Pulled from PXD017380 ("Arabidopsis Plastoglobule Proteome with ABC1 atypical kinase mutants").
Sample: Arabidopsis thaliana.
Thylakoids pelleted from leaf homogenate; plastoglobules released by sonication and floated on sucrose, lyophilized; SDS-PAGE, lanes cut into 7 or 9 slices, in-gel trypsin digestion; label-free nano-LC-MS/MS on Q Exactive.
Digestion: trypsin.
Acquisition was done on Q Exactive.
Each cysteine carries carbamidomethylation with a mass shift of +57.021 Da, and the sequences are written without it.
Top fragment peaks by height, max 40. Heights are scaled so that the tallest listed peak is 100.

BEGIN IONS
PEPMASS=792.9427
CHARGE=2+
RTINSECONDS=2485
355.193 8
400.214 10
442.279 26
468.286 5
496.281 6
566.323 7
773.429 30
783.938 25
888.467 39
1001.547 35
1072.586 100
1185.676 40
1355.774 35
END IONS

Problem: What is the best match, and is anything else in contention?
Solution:
#1 QTGLIAIDSMIPIGR: confident, 99%

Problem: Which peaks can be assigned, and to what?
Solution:
400.214,b4
442.279,y4
496.281,b5-NH3
566.323,b6-H2O
773.429,y7
783.938,parent-H2O(2+)
888.467,y8
1001.547,y9
1072.586,y10
1185.676,y11
1355.774,y13

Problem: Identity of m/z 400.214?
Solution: The ion at m/z 400.214 is b4, corresponding to the first 4 residues (QTGL), charge 1+.

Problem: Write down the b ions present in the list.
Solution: b4.